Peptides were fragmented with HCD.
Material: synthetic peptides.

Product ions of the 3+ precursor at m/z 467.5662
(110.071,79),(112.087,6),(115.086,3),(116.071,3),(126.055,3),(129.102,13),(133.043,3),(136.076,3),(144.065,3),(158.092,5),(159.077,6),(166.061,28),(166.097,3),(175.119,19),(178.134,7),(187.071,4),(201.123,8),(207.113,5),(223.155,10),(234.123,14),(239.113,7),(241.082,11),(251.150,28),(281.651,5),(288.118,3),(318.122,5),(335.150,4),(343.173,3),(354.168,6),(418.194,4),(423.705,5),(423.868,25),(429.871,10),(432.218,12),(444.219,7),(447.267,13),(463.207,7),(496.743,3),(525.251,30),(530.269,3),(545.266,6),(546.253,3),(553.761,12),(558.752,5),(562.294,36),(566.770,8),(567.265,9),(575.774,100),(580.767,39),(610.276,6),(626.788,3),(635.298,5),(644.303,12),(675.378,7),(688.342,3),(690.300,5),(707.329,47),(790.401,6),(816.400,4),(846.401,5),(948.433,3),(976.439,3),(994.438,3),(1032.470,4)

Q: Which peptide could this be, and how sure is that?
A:
  IHTGERPFQC(cam)R - 99%

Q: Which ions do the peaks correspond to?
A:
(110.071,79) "immonium H",(112.087,6) "immonium R-17",(115.086,3) "?",(116.071,3) "?",(126.055,3) "?",(129.102,13) "?",(133.043,3) "immonium C(cam)",(136.076,3) "?",(144.065,3) "?",(158.092,5) "y1-17",(159.077,6) "internal TG",(166.061,28) "?",(166.097,3) "?",(175.119,19) "y1",(178.134,7) "?",(187.071,4) "internal GE",(201.123,8) "?",(207.113,5) "?",(223.155,10) "a2",(234.123,14) "?",(239.113,7) "internal HT",(241.082,11) "?",(251.150,28) "b2",(281.651,5) "?",(288.118,3) "internal TGE",(318.122,5) "y2-17",(335.150,4) "y2",(343.173,3) "internal GER",(354.168,6) "y5^2+",(418.194,4) "?",(423.705,5) "y6-17^2+",(423.868,25) "?",(429.871,10) "y10^3+",(432.218,12) "y6^2+",(444.219,7) "internal TGER",(447.267,13) "?",(463.207,7) "y3",(496.743,3) "y7^2+",(525.251,30) "y8^2+",(530.269,3) "internal ERPF",(545.266,6) "?",(546.253,3) "?",(553.761,12) "?",(558.752,5) "?",(562.294,36) "?",(566.770,8) "y9-18^2+",(567.265,9) "y9-17^2+",(575.774,100) "y9^2+",(580.767,39) "?",(610.276,6) "y4",(626.788,3) "?",(635.298,5) "y10-18^2+",(644.303,12) "y10^2+",(675.378,7) "?",(688.342,3) "?",(690.300,5) "y5-17",(707.329,47) "y5",(790.401,6) "?",(816.400,4) "?",(846.401,5) "y6-17",(948.433,3) "?",(976.439,3) "?",(994.438,3) "?",(1032.470,4) "y8-17"